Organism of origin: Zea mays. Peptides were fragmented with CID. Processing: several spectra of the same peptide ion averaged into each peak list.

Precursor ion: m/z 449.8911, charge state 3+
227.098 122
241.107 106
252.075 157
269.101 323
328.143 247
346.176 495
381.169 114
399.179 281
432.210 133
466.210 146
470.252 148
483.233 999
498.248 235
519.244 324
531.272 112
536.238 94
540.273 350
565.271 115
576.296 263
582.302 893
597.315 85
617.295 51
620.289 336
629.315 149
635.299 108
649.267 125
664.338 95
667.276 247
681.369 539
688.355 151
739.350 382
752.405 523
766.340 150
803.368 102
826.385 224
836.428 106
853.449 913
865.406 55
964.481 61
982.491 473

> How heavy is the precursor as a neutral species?
1346.651 Da, calculated as (m/z − 1.00728) × 3.

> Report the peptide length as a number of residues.
Residue count: 13.

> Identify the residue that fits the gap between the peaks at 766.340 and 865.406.
The residue mass of valine (V) is 99.068, which matches the gap of 99.066.

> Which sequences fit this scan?
* MHPETAVVHGGGR, probability 99%

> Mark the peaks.
483.233 y5, 853.449 y9, 582.302 y6, 681.369 y7, 752.405 y8, 346.176 y4, 982.491 y10, 540.273 y11²⁺, 269.101 b2, 399.179 int. PETA, 328.143 int. PET, 667.276 b6, 498.248 int. PETAV, 766.340 b7, 466.210 y5-NH3, 649.267 b6-H2O, 227.098 int. PE, 565.271 y6-NH3, 531.272 y11-H2O²⁺, 241.107 a2, 836.428 y9-NH3, 664.338 y7-NH3, 597.315 int. PETAVV, 964.481 y10-H2O, 865.406 b8

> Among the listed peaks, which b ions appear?
b2, b6, b7 and b8.

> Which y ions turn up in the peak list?
y4, y5, y6, y7, y8, y9, y10 and y11.

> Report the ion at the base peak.
m/z 483.233 corresponds to y5, i.e. the last 5 residues (HGGGR), charge 1+.

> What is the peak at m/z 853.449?
Peak m/z 853.449 -> y9: the last 9 residues (TAVVHGGGR), charge 1+.